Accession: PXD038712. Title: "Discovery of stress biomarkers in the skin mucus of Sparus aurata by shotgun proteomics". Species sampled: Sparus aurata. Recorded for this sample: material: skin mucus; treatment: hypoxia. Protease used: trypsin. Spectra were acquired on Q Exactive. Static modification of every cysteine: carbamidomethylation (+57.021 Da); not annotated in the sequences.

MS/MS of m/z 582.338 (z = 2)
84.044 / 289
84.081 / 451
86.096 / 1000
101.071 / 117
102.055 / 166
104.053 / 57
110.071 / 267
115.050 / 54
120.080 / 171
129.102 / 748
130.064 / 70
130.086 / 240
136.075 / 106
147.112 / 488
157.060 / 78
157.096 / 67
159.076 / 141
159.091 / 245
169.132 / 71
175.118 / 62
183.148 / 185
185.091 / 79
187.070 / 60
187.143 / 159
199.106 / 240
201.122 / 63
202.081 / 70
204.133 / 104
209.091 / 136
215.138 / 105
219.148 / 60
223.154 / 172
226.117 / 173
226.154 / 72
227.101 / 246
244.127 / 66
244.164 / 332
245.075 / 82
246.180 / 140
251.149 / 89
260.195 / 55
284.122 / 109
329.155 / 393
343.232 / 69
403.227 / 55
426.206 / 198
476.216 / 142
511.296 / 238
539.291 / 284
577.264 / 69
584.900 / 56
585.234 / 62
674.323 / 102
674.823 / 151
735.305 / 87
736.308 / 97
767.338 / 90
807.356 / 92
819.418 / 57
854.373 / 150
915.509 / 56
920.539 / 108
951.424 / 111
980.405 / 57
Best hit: DKGEYILVVK
Reliability: 90%
Mods: none | Molecular formula: C54H90N12O16 | Calculated mass: 1162.6598 Da | Bond coverage: 4 of 9 | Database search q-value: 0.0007 | Protein match: Filamin A (flna, A0A671TIY6) | Position in protein: 2573-2582 | Protein's organism: Sparus aurata | Precursor neutral mass: 1162.661 Da | Residues the ladder does not order: D1-K2, G3-L7
Explained peaks:
84.044  imm E-H2O
84.081  imm K-NH3
86.096  imm L/I
102.055  imm E
129.102  y(1)-H2O
130.086  y(1)-NH3
136.075  imm Y
147.112  y(1)
226.117  b(2)-H2O
227.101  b(2)-NH3
244.127  b(2)
246.180  y(2)
284.122  b(3)-NH3
819.418  b(7)
920.539  y(8)
Likely interfering peptide: RGDPIPEGWGCDAQGK/3 at m/z 581.60, with y(2) 204.133, b(3) 329.155, y(4) 403.227, b(4) 426.206, b(5) 539.291, y(7) 735.305